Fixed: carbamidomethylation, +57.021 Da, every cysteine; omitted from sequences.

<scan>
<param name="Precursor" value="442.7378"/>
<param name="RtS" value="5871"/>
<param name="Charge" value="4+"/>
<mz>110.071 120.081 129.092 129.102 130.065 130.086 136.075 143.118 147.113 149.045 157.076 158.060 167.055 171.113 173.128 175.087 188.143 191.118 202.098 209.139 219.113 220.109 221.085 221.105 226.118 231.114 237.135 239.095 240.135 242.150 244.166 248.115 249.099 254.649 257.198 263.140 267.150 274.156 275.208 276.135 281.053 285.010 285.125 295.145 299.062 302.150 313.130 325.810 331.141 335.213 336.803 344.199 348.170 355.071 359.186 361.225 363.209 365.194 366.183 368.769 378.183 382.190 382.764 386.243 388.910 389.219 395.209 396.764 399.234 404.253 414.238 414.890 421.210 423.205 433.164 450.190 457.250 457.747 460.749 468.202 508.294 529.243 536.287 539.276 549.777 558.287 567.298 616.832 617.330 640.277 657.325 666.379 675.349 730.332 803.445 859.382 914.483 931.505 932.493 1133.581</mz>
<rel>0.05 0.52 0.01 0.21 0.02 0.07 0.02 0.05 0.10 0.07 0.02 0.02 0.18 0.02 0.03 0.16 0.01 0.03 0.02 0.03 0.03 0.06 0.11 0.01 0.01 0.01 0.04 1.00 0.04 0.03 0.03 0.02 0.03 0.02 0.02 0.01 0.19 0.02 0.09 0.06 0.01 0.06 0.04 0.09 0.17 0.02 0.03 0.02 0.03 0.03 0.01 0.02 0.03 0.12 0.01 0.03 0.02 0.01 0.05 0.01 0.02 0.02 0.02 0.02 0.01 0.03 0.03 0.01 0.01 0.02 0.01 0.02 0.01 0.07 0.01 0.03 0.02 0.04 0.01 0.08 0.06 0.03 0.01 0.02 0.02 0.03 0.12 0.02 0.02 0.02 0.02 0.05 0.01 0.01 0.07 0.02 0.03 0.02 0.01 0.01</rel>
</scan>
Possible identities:
1. FFAGIVW(ox)QHVYEKK (prob. 0.90)
PTMs: oxidation on W7 | Theoretical neutral mass: 1766.9144 Da | Precursor mass error: +4.3 ppm | Cleavages seen: 11 of 13 | Protein: RAC-alpha serine/threonine-protein kinase (AKT1, P31749) | Position in protein: 407-420 | Measured neutral mass: 1766.922 Da
Ion assignments:
* 110.071 = immonium H
* 120.081 = immonium F
* 129.102 = y(1)-H2O
* 130.086 = y(1)-NH3
* 136.075 = immonium Y
* 147.113 = y(1)
* 242.150 = int. AGI
* 257.198 = y(2)-H2O
* 267.150 = a(2)
* 275.208 = y(2)
* 276.135 = int. FAG
* 295.145 = b(2)
* 348.170 = b(3)-H2O
* 365.194 = int. QHV
* 366.183 = b(3)
* 386.243 = y(3)-H2O
* 389.219 = int. FAGI
* 395.209 = a(4)
* 404.253 = y(3)
* 421.210 = int. YEK
* 423.205 = b(4)
* 457.250 = y(7)-H2O 2+
* 457.747 = y(7)-NH3 2+
* 468.202 = int. W(ox)QH
* 508.294 = a(5)
* 529.243 = int. HVYE
* 536.287 = b(5)
* 558.287 = y(8)-H2O 2+
* 567.298 = y(8) 2+
* 616.832 = y(9) 2+
* 617.330 = y(9) 2+ iso1
* 666.379 = y(5)
* 803.445 = y(6)
* 914.483 = y(7)-NH3
* 931.505 = y(7)
* 1133.581 = y(8)

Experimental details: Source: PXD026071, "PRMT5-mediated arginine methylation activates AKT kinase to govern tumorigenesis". In terms of species, the sample is from Homo sapiens. The study asks whether arginine methylation directly regulates AKT kinase activity and identifies PRMT5-mediated symmetric dimethylation of AKT1 at R391. For mass spectrometry, HA-AKT1 was expressed in HEK293T cells, immunoprecipitated, gel-purified and digested to map the methylation site. HA-AKT1 immunoprecipitated from transfected HEK293T cells, SDS-PAGE band excised, trypsin digested; EASY nLC 1200, C18 50 cm column, 180 min gradient; Orbitrap Fusion Lumos DDA with HCD; MaxQuant search. The sample: strain: HEK293T; material: cells; genotype: HA-AKT1 overexpression; time: 48 h post transfection; extract: HA immunoprecipitation, AKT1 gel band. The protein sample was treated with trypsin for digestion. Acquisition details: instrument Orbitrap Fusion Lumos, fragmentation HCD.